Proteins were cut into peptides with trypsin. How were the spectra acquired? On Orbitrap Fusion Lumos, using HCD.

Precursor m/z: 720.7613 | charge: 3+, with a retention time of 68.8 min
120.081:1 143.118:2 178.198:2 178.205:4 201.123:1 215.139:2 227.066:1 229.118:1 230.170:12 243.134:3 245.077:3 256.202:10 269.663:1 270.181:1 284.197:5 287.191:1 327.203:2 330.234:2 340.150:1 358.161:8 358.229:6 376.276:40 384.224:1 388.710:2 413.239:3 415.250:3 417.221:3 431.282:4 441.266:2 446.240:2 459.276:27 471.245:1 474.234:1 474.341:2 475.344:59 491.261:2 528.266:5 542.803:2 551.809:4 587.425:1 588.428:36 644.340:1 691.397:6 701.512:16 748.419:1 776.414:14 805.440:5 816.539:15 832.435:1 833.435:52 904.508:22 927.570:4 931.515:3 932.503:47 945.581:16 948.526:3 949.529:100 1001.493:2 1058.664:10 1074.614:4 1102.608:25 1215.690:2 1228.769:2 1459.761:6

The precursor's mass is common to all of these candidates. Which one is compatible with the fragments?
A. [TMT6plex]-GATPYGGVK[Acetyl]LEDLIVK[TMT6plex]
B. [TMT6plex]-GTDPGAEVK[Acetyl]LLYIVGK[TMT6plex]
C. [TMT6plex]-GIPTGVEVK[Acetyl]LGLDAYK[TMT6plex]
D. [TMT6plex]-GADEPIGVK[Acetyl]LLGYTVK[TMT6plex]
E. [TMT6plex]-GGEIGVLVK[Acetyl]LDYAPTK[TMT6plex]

Option A, [TMT6plex]-GATPYGGVK[Acetyl]LEDLIVK[TMT6plex]. b and y ions that find a matching peak: 18 for A, 2 for B, 2 for C, 4 for D and 2 for E.

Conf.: 90%
Annotated peaks: y1 at 376.276, y2 at 475.344, y3 at 588.428, y4 at 701.512, y5 at 816.539, y6 at 945.581, y7 at 1058.664, y8 at 1228.769, b1 at 287.191, b2 at 358.229, b3 at 459.276, b6 at 776.414, b7 at 833.435, b8 at 932.503, b9 at 1102.608, b9^2 at 551.809, b10 at 1215.690, b12 at 1459.761, y6-H2O at 927.570, b3-H2O at 441.266, b9-H2O^2 at 542.803, a2 at 330.234, a3 at 431.282, a6 at 748.419, a7 at 805.440, a8 at 904.508, a9 at 1074.614, int. DL-CO at 201.123, int. LE-CO at 215.139, int. ED-H2O at 227.066, int. DL at 229.118, int. LE at 243.134, int. ED at 245.077, int. K[Acetyl]L-CO at 256.202, int. VK[Acetyl] at 270.181, int. K[Acetyl]L at 284.197, int. GVK[Acetyl] at 327.203, int. LED-H2O at 340.150, int. LED at 358.161, int. GGVK[Acetyl] at 384.224, int. K[Acetyl]LE at 413.239, int. LEDL at 471.245, int. PYGGV at 474.234, int. K[Acetyl]LED at 528.266, int. PYGGVK[Acetyl] at 644.340, imm. K(ac) at 143.118, tag ion at 230.170